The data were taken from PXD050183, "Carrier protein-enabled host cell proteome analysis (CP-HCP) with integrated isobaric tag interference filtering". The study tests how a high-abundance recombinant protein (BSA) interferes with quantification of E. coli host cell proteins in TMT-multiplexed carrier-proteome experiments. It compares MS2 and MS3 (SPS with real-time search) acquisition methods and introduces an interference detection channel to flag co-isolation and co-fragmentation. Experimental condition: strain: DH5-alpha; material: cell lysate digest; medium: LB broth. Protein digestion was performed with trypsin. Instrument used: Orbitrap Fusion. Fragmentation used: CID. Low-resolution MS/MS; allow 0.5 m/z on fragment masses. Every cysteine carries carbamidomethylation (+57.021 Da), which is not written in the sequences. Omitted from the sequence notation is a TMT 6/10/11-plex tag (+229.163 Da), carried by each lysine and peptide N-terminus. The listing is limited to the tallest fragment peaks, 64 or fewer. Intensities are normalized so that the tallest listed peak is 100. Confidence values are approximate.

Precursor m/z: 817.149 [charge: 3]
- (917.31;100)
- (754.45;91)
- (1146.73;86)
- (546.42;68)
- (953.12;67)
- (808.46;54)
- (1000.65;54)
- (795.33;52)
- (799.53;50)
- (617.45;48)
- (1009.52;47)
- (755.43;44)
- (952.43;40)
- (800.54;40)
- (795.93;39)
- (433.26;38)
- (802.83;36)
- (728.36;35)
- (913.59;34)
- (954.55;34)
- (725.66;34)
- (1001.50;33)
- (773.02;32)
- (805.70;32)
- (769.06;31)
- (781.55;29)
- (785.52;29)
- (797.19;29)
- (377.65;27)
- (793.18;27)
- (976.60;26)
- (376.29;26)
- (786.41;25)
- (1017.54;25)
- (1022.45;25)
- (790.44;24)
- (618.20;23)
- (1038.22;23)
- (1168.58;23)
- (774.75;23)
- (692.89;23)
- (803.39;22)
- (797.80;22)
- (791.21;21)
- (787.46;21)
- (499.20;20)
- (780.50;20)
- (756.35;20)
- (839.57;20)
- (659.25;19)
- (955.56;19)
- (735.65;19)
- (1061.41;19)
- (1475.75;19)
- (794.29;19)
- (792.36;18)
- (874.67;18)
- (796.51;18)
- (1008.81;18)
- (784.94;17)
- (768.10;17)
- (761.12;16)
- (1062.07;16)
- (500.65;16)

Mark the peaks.
  917.31 b17^2
  754.45 y5
  546.42 y3
  1000.65 b9
  617.45 y4
  1009.52 b19^2
  755.43 y5 iso1
  952.43 b18^2
  433.26 y2
  728.36 b6
  913.59 b8
  954.55 y7
  725.66 y12^2
  1001.50 b9 iso1
  769.06 y13^2
  785.52 b7
  377.65 y5^2
  376.29 y1
  1168.58 b11 or y9
  499.20 b3
  839.57 b16-H2O^2
  955.56 y7 iso1
  1061.41 y20^2

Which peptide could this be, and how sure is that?
VAVTGAGQSPALDVTVHAIGK - confident

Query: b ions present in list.
b3, b6, b7, b8, b9, b17, b18 and b19.

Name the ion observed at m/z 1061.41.
The annotation at m/z 1061.41 is y20^2, which stands for the last 20 residues (AVTGAGQSPALDVTVHAIGK), charge 2+.